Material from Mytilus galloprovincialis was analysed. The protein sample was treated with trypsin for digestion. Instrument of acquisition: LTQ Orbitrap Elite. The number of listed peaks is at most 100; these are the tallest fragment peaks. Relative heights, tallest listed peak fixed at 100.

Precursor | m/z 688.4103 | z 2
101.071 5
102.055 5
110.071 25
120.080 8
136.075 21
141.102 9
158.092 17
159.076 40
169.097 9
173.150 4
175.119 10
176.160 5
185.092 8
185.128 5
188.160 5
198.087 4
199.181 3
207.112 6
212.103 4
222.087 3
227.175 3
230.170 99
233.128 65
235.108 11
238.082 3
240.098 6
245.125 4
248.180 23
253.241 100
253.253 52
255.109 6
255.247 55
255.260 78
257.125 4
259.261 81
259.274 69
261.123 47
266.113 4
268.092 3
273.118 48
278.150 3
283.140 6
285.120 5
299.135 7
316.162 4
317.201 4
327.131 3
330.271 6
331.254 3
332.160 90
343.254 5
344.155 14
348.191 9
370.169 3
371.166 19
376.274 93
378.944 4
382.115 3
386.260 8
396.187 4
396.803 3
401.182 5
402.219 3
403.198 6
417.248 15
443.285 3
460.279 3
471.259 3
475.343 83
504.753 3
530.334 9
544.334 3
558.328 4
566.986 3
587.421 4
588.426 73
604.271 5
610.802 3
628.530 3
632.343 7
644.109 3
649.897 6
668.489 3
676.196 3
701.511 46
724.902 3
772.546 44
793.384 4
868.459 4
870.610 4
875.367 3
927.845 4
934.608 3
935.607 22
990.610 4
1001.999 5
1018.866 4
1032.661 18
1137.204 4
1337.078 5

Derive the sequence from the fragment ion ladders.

The uncharged mass of the precursor at m/z 688.4103 (2+) is 1374.806 Da.

Take water plus a proton (19.018) as the start and read the y series from the C-terminus:
y1 376.274: +357.256 = K(+229.16)
y2 475.343: +99.069 = V
y3 588.426: +113.083 = L/I
y4 701.511: +113.085 = L/I
y5 772.546: +71.035 = A
y6 935.607: +163.061 = Y
y7 1032.661: +97.054 = P
MH+ - last y ion: 343.15 = a gap that this step does not resolve

b series read N-terminus first; origin at a proton (1.007):
b2 159.076: +158.069 = possibly A + S, or G + T (order not shown)
b3 273.118: +114.042 = N
b4 344.155: +71.037 = A
b6 604.271: +260.116 = possibly L/I + M(+15.99), or P + Y (order not shown)

Sequence with mass gaps: [158.069 Da]NAPYALLVK(tmt). L = Leu or Ile.

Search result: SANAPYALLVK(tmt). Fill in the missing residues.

158.069 Da is SA, whose residues add up to 158.069.
Whole peptide: calculated 1374.807 Da, measured 1374.806.

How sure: very strong, 99%
Peak labels: 230.170 is tag ion, 376.274 is y1, 332.160 is internal APY, 475.343 is y2, 588.426 is y3, 273.118 is b3, 701.511 is y4, 772.546 is y5, 159.076 is b2, 935.607 is y6, 136.075 is immonium Y, 1032.661 is y7, 344.155 is b4, 348.191 is internal YAL, 283.140 is internal NAP, 255.109 is b3-18, 403.198 is internal APYA, 604.271 is b6, 316.162 is a4, 245.125 is a3, 558.328 is internal PYALL, 257.125 is internal ANA, 327.131 is b4-17